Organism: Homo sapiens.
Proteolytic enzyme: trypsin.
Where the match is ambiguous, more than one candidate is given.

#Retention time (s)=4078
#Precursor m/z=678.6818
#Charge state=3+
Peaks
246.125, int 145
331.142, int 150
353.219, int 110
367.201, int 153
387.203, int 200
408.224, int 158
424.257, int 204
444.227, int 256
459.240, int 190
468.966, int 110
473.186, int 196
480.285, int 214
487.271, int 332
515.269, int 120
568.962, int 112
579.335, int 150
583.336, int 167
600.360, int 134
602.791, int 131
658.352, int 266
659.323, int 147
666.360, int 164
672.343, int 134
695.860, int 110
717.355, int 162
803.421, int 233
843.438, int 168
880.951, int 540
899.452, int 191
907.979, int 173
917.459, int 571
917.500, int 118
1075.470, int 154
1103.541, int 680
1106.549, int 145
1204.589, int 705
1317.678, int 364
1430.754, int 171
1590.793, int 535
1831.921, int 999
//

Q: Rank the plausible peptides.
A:
1. TTAGLC(cam)LLTWGGHWLYGK | 0.99

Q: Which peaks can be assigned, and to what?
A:
331.142  internal-GLC(cam)
367.201  y_3
387.203  internal-LC(cam)L
444.227  internal-GLC(cam)L
459.240  y_8(2+)
480.285  y_4
602.791  y_10(2+)
666.360  y_5
717.355  b_7
803.421  y_6
843.438  y_14-H2O(2+)
880.951  y_15(2+)
917.459  y_8
1103.541  y_9
1204.589  y_10
1317.678  y_11
1430.754  y_12
1590.793  y_13
1831.921  y_16